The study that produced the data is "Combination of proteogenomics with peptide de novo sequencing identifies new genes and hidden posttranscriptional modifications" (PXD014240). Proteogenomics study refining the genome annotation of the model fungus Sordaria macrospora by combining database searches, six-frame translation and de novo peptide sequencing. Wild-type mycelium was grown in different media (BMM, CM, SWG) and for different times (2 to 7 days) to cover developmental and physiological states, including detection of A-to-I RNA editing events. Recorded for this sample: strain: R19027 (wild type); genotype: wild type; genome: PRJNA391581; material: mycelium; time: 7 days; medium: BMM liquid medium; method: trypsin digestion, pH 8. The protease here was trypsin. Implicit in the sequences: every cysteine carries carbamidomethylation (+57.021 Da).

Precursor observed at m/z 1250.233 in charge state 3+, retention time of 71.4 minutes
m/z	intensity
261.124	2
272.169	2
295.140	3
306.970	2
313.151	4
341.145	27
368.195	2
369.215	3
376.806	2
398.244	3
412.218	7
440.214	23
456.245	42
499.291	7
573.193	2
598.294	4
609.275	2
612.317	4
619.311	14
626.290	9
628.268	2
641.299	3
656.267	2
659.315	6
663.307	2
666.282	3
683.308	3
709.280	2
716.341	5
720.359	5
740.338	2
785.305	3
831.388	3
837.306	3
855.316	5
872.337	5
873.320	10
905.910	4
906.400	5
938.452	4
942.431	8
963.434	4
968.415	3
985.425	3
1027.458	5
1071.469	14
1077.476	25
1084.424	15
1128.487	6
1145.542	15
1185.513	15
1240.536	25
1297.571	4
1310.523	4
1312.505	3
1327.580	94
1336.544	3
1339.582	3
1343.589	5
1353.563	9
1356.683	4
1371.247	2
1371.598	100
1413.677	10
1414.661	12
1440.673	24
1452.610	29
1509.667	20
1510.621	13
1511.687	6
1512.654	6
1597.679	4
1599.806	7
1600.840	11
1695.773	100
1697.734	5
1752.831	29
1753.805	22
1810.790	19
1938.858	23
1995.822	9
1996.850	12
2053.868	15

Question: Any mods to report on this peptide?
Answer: No, nothing to report.

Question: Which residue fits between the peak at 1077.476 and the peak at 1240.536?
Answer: Peak-to-peak difference 163.060; matches tyrosine (Y), residue mass 163.063.

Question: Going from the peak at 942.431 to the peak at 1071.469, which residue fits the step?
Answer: gap=129.038; residue=glutamate (E); residue mass=129.043

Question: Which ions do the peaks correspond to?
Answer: 456.25 = y4; 619.31 = y5; 720.36 = y6; 963.43 = y8; 1077.48 = y9; 1240.54 = y10; 1327.58 = y11; 1440.67 = y12; 1511.69 = y13; 1695.77 = y15; 1752.83 = y16; 1938.86 = y17; 1339.58 = y24²⁺; 499.29 = b5; 659.32 = b6; 716.34 = b7; 942.43 = b9; 1071.47 = b10; 1128.49 = b11; 1185.51 = b12; 1371.60 = b13; 1597.68 = b15; 1810.79 = b17; 905.91 = b17²⁺; 1996.85 = b18; 2053.87 = b19; 1027.46 = b19²⁺; 831.39 = y7-NH3; 1310.52 = y11-NH3; 368.20 = b4-H2O; 641.30 = b6-H2O; 1353.56 = b13-H2O; 1343.59 = a13; 261.12 = int. YP; 313.15 = int. GPSA; 341.15 = int. PEN; 440.21 = int. PENV; 626.29 = int. PENVW; 656.27 = int. PEEGGW; 683.31 = int. PENVWG

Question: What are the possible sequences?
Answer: GKAEICGPEEGGWPENVWGPSAISYNDQTYPDPK - 99%

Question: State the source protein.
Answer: NADH:flavin oxidoreductase/NADH oxidase N-terminal domain-containing protein (SMACR_05194, A0A8S8ZVW4), residues 35 to 68.